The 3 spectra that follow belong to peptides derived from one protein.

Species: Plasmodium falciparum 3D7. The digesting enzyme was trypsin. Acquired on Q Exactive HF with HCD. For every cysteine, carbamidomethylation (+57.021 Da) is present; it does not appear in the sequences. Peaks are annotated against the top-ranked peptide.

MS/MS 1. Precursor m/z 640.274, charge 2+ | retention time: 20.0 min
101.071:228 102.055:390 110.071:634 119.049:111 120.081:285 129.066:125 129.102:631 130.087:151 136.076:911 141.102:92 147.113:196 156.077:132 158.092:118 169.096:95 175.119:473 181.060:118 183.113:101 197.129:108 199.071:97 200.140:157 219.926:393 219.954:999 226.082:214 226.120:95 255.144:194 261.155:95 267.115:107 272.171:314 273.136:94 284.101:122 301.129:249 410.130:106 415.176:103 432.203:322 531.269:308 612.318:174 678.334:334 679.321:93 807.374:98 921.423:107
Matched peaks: y1 at 175.12; y2 at 272.17; y3 at 432.20; y4 at 531.27; y5 at 678.33; y6 at 807.37; y7 at 921.42; y1-NH3 at 158.09; y2-NH3 at 255.14; y3-NH3 at 415.18; b2-H2O at 226.08; a1 at 102.06; imm. F at 120.08
Candidate peptides: {"ENDNEFVCPR": "99%"}

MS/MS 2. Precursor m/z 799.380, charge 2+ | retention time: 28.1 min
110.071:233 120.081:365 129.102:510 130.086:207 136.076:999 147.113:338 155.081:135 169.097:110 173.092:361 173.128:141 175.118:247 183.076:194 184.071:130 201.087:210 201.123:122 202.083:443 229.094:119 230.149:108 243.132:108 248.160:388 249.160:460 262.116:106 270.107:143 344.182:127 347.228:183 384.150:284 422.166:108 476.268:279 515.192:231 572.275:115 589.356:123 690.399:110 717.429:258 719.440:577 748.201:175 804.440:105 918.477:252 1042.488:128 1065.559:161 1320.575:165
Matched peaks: y1 at 147.11; y2 at 248.16; y3 at 347.23; y4 at 476.27; y5 at 589.36; y6 at 690.40; y7 at 804.44; y8 at 918.48; y9 at 1065.56; b2 at 201.09; y1-H2O at 129.10; y1-NH3 at 130.09; y2-H2O at 230.15; b2-H2O at 183.08; b3-H2O at 270.11; b4-H2O at 384.15; b5-H2O at 515.19; a2 at 173.09; internal-VT-CO at 173.13; internal-SN-H2O at 184.07; internal-VT at 201.12; internal-SN at 202.08; internal-NN at 229.09; internal-LE at 243.13; internal-FN at 262.12; internal-TLE at 344.18; imm. F at 120.08
Candidate peptides: {"EASNMFNNTLEVTK": "99%"}

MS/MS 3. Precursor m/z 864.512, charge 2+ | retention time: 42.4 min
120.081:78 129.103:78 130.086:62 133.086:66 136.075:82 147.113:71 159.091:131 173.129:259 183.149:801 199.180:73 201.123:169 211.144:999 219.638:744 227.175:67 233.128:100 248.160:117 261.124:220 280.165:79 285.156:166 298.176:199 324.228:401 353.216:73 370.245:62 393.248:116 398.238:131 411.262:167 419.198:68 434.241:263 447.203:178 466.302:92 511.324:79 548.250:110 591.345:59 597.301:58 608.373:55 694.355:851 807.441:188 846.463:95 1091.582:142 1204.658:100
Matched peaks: y1 at 147.11; y2 at 248.16; y3 at 434.24; y4 at 597.30; y5 at 694.36; y6 at 807.44; y9 at 1091.58; y10 at 1204.66; b2 at 201.12; b3 at 298.18; b4 at 411.26; y1-H2O at 129.10; y1-NH3 at 130.09; b3-H2O at 280.17; b4-H2O at 393.25; a2 at 173.13; internal-LGN at 285.16; internal-LPI at 324.23; internal-ILGN at 398.24; internal-PYW at 447.20; internal-PYWT at 548.25; internal-PIILGN at 608.37; imm. Y at 136.08; imm. W at 159.09
Candidate peptides: {"SLPIILGNILPYWTK": "99%"}

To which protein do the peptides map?
Zinc finger protein, putative (PF3D7_1008100, Q8IJW2).